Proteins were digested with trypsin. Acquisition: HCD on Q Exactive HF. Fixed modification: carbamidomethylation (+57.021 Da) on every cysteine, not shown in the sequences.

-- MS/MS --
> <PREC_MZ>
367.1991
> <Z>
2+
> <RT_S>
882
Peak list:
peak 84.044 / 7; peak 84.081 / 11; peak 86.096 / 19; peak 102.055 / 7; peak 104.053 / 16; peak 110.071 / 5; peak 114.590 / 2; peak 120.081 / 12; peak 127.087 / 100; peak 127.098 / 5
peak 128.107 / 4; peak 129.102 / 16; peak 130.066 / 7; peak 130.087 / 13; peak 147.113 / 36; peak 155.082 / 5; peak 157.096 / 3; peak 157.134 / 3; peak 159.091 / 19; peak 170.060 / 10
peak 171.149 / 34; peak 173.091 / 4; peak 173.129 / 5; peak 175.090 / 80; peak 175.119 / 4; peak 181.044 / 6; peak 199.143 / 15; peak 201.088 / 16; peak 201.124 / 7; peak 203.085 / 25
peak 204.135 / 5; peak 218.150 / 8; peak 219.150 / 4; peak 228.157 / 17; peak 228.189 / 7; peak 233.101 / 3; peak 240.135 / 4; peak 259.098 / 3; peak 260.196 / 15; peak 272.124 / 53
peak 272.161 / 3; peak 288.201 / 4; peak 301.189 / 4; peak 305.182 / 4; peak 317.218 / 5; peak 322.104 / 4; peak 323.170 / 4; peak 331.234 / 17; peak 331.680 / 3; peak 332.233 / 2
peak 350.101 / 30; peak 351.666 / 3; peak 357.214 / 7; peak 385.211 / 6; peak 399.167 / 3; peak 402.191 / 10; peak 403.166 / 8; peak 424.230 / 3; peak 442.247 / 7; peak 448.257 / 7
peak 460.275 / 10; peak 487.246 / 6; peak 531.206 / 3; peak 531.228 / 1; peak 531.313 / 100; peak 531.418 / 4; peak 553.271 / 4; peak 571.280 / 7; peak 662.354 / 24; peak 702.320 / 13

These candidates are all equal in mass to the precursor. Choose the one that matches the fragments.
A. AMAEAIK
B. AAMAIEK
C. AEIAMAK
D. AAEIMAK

A, peptide AMAEAIK. b and y ions matched: 9 for A, 4 for B, 6 for C and 6 for D.

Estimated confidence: near certain, 99%
Explained peaks: 84.044 (imm E-H2O) | 84.081 (imm K-NH3) | 86.096 (imm L/I) | 102.055 (imm E) | 104.053 (imm M) | 129.102 (y1-H2O) | 130.087 (y1-NH3) | 147.113 (y1) | 173.091 (int AE-CO) | 175.090 (a2) | 201.088 (int AE) | 203.085 (b2) | 260.196 (y2) | 272.124 (int AEA) | 323.170 (y6-NH3++) | 331.234 (y3) | 331.680 (y6++) | 385.211 (int AEAI) | 403.166 (b4) | 460.275 (y4) | 531.313 (y5) | 662.354 (y6)